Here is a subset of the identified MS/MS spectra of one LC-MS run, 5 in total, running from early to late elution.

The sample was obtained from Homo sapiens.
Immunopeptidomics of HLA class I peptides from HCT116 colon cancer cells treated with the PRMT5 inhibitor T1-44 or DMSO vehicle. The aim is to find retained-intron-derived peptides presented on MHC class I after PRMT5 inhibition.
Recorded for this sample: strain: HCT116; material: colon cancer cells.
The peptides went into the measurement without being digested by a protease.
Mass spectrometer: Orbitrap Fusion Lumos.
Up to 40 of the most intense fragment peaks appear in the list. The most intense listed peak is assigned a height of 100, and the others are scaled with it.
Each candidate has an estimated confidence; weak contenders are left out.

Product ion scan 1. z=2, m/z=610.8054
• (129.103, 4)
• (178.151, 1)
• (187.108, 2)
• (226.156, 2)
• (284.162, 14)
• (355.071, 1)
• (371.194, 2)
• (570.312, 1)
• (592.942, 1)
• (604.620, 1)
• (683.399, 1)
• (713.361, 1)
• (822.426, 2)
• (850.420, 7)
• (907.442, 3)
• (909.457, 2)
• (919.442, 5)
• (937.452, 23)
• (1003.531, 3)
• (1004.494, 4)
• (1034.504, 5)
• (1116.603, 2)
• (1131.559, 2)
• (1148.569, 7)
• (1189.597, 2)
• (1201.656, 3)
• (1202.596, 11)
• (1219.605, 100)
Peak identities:
m/z 187.108: y2
m/z 284.162: y3
m/z 371.194: y4
m/z 713.361: b6
m/z 822.426: a7
m/z 850.420: b7
m/z 909.457: a8
m/z 919.442: b8-H2O
m/z 937.452: b8
m/z 1034.504: b9
m/z 1131.559: b10
Proposed peptides:
* AEEQRVHSPPA [confident, 99%]
Bond coverage: 5 of 10 | Taxon: Homo sapiens

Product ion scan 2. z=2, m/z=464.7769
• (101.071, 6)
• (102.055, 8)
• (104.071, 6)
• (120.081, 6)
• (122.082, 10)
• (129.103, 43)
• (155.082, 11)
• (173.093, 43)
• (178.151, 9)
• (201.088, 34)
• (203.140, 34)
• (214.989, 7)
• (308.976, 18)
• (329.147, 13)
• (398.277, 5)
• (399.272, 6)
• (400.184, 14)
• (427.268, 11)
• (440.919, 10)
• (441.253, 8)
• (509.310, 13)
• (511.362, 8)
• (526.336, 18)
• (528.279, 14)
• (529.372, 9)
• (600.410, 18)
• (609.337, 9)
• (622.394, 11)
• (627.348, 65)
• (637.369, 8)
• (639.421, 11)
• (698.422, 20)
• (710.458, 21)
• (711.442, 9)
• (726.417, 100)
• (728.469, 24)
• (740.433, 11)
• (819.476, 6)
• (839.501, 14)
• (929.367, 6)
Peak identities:
m/z 101.071: Imm-Q
m/z 102.055: Imm-E
m/z 173.093: a2
m/z 201.088: b2
m/z 203.140: y2
m/z 329.147: b3
m/z 398.277: internal AKVV
m/z 400.184: b4
m/z 427.268: internal QAKV
m/z 528.279: b5
m/z 529.372: y5
m/z 600.410: y6
m/z 609.337: b6-H2O
m/z 627.348: b6
m/z 698.422: a7
m/z 711.442: y7-NH3
m/z 726.417: b7
m/z 728.469: y7
m/z 839.501: b8
Proposed peptides:
* AEQAKVVLA [confident, 99%]
Bond coverage: 7 of 8 | Taxon: Homo sapiens

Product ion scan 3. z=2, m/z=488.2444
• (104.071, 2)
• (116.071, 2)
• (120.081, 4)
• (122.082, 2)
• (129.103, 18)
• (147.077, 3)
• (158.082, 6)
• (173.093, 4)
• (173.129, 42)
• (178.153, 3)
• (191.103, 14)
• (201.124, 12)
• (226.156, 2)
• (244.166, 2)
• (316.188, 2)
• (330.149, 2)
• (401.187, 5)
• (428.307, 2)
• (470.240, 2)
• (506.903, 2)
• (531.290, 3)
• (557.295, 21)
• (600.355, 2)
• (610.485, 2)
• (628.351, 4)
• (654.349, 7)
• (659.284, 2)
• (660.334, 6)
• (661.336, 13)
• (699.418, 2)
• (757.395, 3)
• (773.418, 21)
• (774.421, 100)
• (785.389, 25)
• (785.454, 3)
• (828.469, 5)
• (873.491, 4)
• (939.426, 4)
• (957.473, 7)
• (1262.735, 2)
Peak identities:
m/z 173.093: y2-H2O
m/z 191.103: y2
m/z 330.149: internal PMT
m/z 401.187: y4-H2O
m/z 557.295: b5
m/z 654.349: b6
m/z 757.395: a7
m/z 785.389: b7
Proposed peptides:
* KEADLPMTA [probable, 90%]
Bond coverage: 3 of 8 | Taxon: Homo sapiens

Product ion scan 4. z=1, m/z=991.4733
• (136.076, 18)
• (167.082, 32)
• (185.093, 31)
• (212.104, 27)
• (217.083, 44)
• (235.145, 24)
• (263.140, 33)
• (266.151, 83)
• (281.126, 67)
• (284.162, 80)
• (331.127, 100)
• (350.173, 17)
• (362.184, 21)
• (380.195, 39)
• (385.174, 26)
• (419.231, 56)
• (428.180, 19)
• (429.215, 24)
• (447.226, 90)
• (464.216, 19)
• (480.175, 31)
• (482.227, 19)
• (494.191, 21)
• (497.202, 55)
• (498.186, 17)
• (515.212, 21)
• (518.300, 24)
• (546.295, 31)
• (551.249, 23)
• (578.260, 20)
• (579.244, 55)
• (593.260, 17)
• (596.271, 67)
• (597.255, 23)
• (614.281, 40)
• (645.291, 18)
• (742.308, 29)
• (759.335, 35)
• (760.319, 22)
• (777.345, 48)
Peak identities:
m/z 136.076: Imm-Y
m/z 217.083: b2
m/z 266.151: internal PSV-H2O
m/z 284.162: internal PSV
m/z 331.127: b3
m/z 350.173: internal SVY
m/z 428.180: b4
m/z 447.226: internal PSVY
m/z 497.202: b5-H2O
m/z 498.186: b5-NH3
m/z 515.212: b5
m/z 546.295: y5-H2O
m/z 596.271: b6-H2O
m/z 597.255: b6-NH3
m/z 614.281: b6
m/z 759.335: b7-H2O
m/z 760.319: b7-NH3
m/z 777.345: b7
Proposed peptides:
* SENPSVYVP [confident, 99%]
Bond coverage: 6 of 8 | Taxon: Homo sapiens

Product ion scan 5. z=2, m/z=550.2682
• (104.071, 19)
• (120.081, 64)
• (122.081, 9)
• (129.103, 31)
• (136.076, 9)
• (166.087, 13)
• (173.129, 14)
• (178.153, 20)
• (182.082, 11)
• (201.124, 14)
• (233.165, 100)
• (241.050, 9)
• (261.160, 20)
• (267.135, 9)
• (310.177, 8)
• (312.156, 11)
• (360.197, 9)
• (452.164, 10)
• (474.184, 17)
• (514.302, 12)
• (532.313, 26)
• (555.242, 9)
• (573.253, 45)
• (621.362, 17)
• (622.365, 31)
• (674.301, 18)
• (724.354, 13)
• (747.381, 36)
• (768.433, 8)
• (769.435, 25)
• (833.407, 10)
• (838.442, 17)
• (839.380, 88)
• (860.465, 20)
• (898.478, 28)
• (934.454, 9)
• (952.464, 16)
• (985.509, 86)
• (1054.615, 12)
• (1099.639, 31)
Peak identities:
m/z 120.081: Imm-F
m/z 166.087: y1
m/z 233.165: a2
m/z 261.160: b2
m/z 267.135: y2
m/z 474.184: internal DDDK
m/z 724.354: y6
m/z 833.407: b7
m/z 839.380: y7
m/z 934.454: b8
m/z 952.464: y8
Proposed peptides:
* FIDDDKVTF [confident, 99%]
Bond coverage: 5 of 8 | Taxon: Homo sapiens